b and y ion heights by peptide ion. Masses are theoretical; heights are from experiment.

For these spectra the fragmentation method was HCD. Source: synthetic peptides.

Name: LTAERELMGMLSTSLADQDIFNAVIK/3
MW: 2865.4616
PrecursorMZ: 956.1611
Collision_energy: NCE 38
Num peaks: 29
147.113 548 y_1
215.139 237 b_2
260.197 598 y_2
359.265 307 y_3
430.302 330 y_4
472.747 39 b_8++
501.258 178 b_9++
544.345 398 y_5
566.778 121 b_10++
571.320 170 b_5
623.320 59 b_11++
666.836 65 b_12++
691.414 464 y_6
700.362 275 b_6
813.446 360 b_7
919.525 206 y_8
944.487 363 b_8
974.479 74 b_18++
1001.508 889 b_9
1047.583 153 y_9
1088.535 58 b_20++
1132.549 999 b_10
1162.610 254 y_10
1233.647 306 y_11
1245.633 320 b_11
1332.665 145 b_12
1346.731 62 y_12
1433.763 111 y_13
1520.745 63 b_14

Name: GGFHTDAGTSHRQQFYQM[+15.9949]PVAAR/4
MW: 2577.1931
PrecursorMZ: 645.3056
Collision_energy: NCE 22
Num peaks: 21
257.161 154 y_5++
317.193 52 y_3
330.679 95 y_6++
394.708 85 y_7++
399.178 35 b_4
476.239 37 y_8++
494.227 51 b_14+++
513.314 780 y_5
543.250 104 b_15+++
597.605 177 b_16+++
613.803 53 y_10++
640.291 759 b_17+++
655.323 119 y_17+++
660.350 155 y_6
689.303 999 b_18+++
727.348 76 y_19+++
740.837 44 b_14++
788.408 69 y_7
814.372 58 b_15++
895.903 87 b_16++
959.933 81 b_17++

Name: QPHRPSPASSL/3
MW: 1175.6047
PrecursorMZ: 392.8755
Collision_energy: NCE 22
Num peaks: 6
132.102 977 y_1
219.134 402 y_2
226.119 22 b_2
436.230 77 b_8++
479.746 316 b_9++
523.262 999 b_10++

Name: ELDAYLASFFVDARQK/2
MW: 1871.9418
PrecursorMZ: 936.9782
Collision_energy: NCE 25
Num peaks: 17
429.198 133 b_4
502.310 713 y_4
592.261 670 b_5
617.337 390 y_5
641.351 168 y_11++
705.345 292 b_6
716.405 116 y_6
758.401 787 y_13++
776.383 377 b_7
815.915 188 y_14++
863.473 726 y_7
872.457 151 y_15++
1010.542 521 y_8
1097.574 999 y_9
1168.611 990 y_10
1281.695 509 y_11
1444.758 145 y_12

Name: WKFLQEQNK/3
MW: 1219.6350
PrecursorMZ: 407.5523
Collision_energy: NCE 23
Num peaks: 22
147.113 57 y_1
195.111 6 y_3++
259.632 12 y_4++
261.156 137 y_2
288.171 19 b_4++
315.182 24 b_2
323.661 51 y_5++
352.200 28 b_5++
380.203 13 y_6++
389.214 147 y_3
416.721 16 b_6++
453.738 41 y_7++
462.250 46 b_3
517.785 999 y_8++
518.257 748 y_4
537.772 17 b_8++
575.334 64 b_4
646.315 178 y_5
703.393 19 b_5
759.400 69 y_6
906.468 71 y_7
960.494 7 b_7

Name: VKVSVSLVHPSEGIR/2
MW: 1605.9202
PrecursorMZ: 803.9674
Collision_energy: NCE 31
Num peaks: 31
175.119 106 y_1
228.171 230 b_2
327.239 177 b_3
345.224 90 y_3
398.209 26 y_7++
414.271 123 b_4
447.743 15 y_8++
474.267 27 y_4
504.285 21 y_9++
513.340 100 b_5
547.801 43 y_10++
561.299 28 y_5
597.336 23 y_11++
600.372 49 b_6
631.859 21 b_12++
640.852 219 y_12++
658.352 869 y_6
690.386 365 y_13++
713.456 145 b_7
754.433 170 y_14++
795.411 999 y_7
812.524 185 b_8
894.479 477 y_8
949.583 266 b_9
1007.563 199 y_9
1094.595 772 y_10
1193.664 173 y_11
1262.710 47 b_12
1280.696 472 y_12
1379.764 249 y_13
1432.816 24 b_14

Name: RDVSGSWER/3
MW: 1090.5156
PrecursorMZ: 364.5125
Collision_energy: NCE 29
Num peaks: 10
175.119 999 y_1
272.135 978 b_2
304.162 619 y_2
371.204 530 b_3
458.236 123 b_4
490.241 585 y_3
515.257 427 b_5
577.273 155 y_4
602.289 125 b_6
634.294 290 y_5

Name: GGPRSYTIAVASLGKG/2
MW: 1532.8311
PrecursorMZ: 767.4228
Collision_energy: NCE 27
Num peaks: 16
204.134 598 y_2
261.156 697 y_3
374.240 278 y_4
452.238 408 b_9++
461.272 421 y_5
501.772 480 b_10++
532.309 390 y_6
537.291 332 b_11++
580.807 371 b_12++
832.431 292 b_8
903.468 820 b_9
1002.537 593 b_10
1073.574 566 b_11
1160.606 613 b_12
1273.690 999 b_13
1330.711 865 b_14

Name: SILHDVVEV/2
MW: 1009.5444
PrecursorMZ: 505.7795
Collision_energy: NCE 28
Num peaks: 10
118.086 587 y_1
201.123 120 b_2
247.129 119 y_2
333.184 63 b_6++
447.240 67 b_8++
451.266 115 b_4
566.293 270 b_5
665.362 999 b_6
764.430 838 b_7
893.473 624 b_8

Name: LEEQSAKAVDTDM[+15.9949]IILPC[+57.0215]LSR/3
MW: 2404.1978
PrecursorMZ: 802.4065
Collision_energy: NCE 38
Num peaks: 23
175.119 142 y_1
243.134 279 b_2
262.151 58 y_2
316.663 96 y_5++
372.177 90 b_3
375.235 70 y_3
500.235 40 b_4
535.266 99 y_4
536.269 32 b_10++
587.267 14 b_5
632.318 999 y_5
644.307 73 b_12++
658.304 46 b_6
745.403 563 y_6
786.399 18 b_7
857.436 95 b_8
858.487 583 y_7
956.505 76 b_9
971.571 160 y_8
1071.532 50 b_10
1072.534 54 b_19++
1287.606 65 b_12
1434.642 15 b_13